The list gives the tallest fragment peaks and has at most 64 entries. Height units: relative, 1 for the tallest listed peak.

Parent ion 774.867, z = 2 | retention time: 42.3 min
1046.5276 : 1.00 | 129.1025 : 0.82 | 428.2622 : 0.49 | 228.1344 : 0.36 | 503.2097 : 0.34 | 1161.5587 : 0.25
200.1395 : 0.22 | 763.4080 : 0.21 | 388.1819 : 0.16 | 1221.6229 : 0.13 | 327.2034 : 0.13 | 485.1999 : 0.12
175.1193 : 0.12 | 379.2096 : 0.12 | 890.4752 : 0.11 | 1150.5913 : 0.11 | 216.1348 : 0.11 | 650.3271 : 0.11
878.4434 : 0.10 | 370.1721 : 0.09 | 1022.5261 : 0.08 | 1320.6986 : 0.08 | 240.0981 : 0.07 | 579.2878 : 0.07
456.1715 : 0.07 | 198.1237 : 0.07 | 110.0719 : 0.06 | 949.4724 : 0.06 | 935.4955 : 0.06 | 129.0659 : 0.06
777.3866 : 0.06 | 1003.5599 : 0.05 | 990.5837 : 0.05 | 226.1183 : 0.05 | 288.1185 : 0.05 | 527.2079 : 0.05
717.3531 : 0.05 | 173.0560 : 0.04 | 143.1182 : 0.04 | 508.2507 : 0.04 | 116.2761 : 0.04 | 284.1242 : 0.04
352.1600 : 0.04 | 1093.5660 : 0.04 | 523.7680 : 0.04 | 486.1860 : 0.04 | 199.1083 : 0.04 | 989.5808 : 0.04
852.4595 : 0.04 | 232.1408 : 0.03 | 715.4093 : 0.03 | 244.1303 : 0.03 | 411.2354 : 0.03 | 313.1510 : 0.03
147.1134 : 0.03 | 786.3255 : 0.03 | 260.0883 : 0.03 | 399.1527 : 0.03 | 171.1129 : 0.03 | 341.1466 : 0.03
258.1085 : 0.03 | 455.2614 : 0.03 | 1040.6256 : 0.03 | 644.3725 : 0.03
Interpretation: DGSKDPADLAAEFGR [near certain]
Elemental formula: C65H101N19O25; Explained intensity: 47%; Backbone bonds with an ion: 14 of 14; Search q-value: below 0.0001; Protein match: Uncharacterized protein (OGH68_18175, A0ABY6I883); Species: Streptomyces peucetius
Explained peaks:
1046.5276 : 1.00 "y10" | 129.1025 : 0.82 "unknown" | 428.2622 : 0.49 "unknown" | 228.1344 : 0.36 "unknown" | 503.2097 : 0.34 "b5" | 1161.5587 : 0.25 "y11"
200.1395 : 0.22 "unknown" | 763.4080 : 0.21 "y7" | 388.1819 : 0.16 "b4" | 1221.6229 : 0.13 "unknown" | 327.2034 : 0.13 "unknown" | 485.1999 : 0.12 "b5-H2O"
175.1193 : 0.12 "y1" | 379.2096 : 0.12 "y3" | 890.4752 : 0.11 "unknown" | 1150.5913 : 0.11 "unknown" | 216.1348 : 0.11 "int. SK" | 650.3271 : 0.11 "y6"
878.4434 : 0.10 "y8" | 370.1721 : 0.09 "b4-H2O" | 1022.5261 : 0.08 "unknown" | 1320.6986 : 0.08 "unknown" | 240.0981 : 0.07 "unknown" | 579.2878 : 0.07 "y5"
456.1715 : 0.07 "unknown" | 198.1237 : 0.07 "int. SK-H2O" | 110.0719 : 0.06 "unknown" | 949.4724 : 0.06 "y9" | 935.4955 : 0.06 "unknown" | 129.0659 : 0.06 "unknown"
777.3866 : 0.06 "unknown" | 1003.5599 : 0.05 "unknown" | 990.5837 : 0.05 "unknown" | 226.1183 : 0.05 "unknown" | 288.1185 : 0.05 "unknown" | 527.2079 : 0.05 "unknown"
717.3531 : 0.05 "y14++" | 173.0560 : 0.04 "b2" | 143.1182 : 0.04 "unknown" | 508.2507 : 0.04 "y4" | 116.2761 : 0.04 "unknown" | 284.1242 : 0.04 "int. DPA"
352.1600 : 0.04 "unknown" | 1093.5660 : 0.04 "unknown" | 523.7680 : 0.04 "y10++" | 486.1860 : 0.04 "b5-NH3" | 199.1083 : 0.04 "unknown" | 989.5808 : 0.04 "unknown"
852.4595 : 0.04 "unknown" | 232.1408 : 0.03 "y2" | 715.4093 : 0.03 "unknown" | 244.1303 : 0.03 "int. KD" | 411.2354 : 0.03 "unknown" | 313.1510 : 0.03 "unknown"
147.1134 : 0.03 "unknown" | 786.3255 : 0.03 "b8" | 260.0883 : 0.03 "b3" | 399.1527 : 0.03 "int. DPAD" | 171.1129 : 0.03 "unknown" | 341.1466 : 0.03 "unknown"
258.1085 : 0.03 "unknown" | 455.2614 : 0.03 "unknown" | 1040.6256 : 0.03 "unknown" | 644.3725 : 0.03 "unknown"

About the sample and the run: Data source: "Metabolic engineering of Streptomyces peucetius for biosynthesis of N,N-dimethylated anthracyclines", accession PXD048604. Derived from Streptomyces peucetius subsp. caesius. The protein sample was treated with trypsin for digestion. Data were collected with HCD fragmentation on Q Exactive HF.